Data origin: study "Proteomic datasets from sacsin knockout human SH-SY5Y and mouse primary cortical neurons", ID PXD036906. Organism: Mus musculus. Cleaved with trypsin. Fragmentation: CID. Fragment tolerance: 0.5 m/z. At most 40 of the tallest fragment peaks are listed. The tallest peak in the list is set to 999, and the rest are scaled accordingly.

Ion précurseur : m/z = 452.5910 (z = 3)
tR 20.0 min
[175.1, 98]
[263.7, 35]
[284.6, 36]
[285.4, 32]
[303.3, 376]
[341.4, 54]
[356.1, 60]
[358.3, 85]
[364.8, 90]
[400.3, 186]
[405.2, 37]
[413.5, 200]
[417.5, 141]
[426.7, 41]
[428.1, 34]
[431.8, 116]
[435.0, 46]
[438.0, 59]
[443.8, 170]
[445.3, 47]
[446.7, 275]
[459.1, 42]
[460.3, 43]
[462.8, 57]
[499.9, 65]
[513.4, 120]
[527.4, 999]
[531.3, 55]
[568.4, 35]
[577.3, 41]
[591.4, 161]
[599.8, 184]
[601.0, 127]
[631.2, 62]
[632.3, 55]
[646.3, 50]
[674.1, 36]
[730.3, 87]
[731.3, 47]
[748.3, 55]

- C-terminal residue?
  Residue: arginine (R).

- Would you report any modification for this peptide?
  Yes, the following: a TMT 6/10/11-plex tag on the N-terminus.

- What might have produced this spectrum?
  (+229.16)-QPVRDVEQR, probability 99%

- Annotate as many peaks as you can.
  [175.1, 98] [y1+]
[263.7, 35] [?]
[284.6, 36] [?]
[285.4, 32] [?]
[303.3, 376] [y2+]
[341.4, 54] [?]
[356.1, 60] [?]
[358.3, 85] [b1+]
[364.8, 90] [?]
[400.3, 186] [?]
[405.2, 37] [?]
[413.5, 200] [b5++]
[417.5, 141] [?]
[426.7, 41] [?]
[428.1, 34] [?]
[431.8, 116] [?]
[435.0, 46] [?]
[438.0, 59] [?]
[443.8, 170] [?]
[445.3, 47] [?]
[446.7, 275] [parent-H2O+++]
[459.1, 42] [?]
[460.3, 43] [?]
[462.8, 57] [b6++]
[499.9, 65] [y8++]
[513.4, 120] [?]
[527.4, 999] [b7++]
[531.3, 55] [y4+]
[568.4, 35] [?]
[577.3, 41] [?]
[591.4, 161] [b8++]
[599.8, 184] [?]
[601.0, 127] [?]
[631.2, 62] [?]
[632.3, 55] [?]
[646.3, 50] [y5+]
[674.1, 36] [?]
[730.3, 87] [?]
[731.3, 47] [?]
[748.3, 55] [?]

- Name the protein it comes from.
  Long-chain fatty acid transport protein 1 (Slc27a1, Q60714), residues 347 to 355.

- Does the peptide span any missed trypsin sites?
  Count: 1. Location: after R4.